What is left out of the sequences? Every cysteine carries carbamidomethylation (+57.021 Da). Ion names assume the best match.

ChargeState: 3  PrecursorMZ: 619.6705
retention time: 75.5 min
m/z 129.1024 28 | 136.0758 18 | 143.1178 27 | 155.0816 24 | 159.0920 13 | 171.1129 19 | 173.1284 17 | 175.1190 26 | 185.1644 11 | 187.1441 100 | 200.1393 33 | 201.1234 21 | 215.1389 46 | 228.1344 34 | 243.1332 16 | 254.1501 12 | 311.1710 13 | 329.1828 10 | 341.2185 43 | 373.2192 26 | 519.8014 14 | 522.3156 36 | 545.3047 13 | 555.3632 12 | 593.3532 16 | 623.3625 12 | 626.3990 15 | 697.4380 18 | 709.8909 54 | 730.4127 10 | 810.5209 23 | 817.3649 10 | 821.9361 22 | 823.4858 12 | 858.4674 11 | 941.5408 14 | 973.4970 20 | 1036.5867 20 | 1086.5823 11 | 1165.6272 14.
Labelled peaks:
175.1190	y1 +R
522.3156	y4 +PHI
593.3532	y5 +A
730.4127	y6 +H
858.4674	y7 +Q
973.4970	y8 +D
1086.5823	y9 +I
821.9361	y14²⁺
215.1389	b2 +TL
187.1441	a2
Sequences that fit:
#1 TLSLENLIDQHAPHIR	99%
Elemental formula: C81H133N25O25
Monoisotopic mass: 1855.9904 Da
Bonds covered: 8 of 15
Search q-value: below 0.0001
Taxon: Myxococcus xanthus
Residues whose order the peaks leave open: T1-L2, S3-L7, P13-I15
Apparently also in the isolation window: NLLVPGVEGGVTVHIPTR, charge 3, m/z 620.02; its peaks: b2 228.1344, b3 341.2185, y3 373.2192, y5 623.3625, y10 1036.5867, y11 1165.6272

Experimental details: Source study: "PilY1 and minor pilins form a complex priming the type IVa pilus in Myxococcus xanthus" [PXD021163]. The analysed material came from Myxococcus xanthus DK 1622. Proteolysis: trypsin. The mass spectrometer was Q Exactive.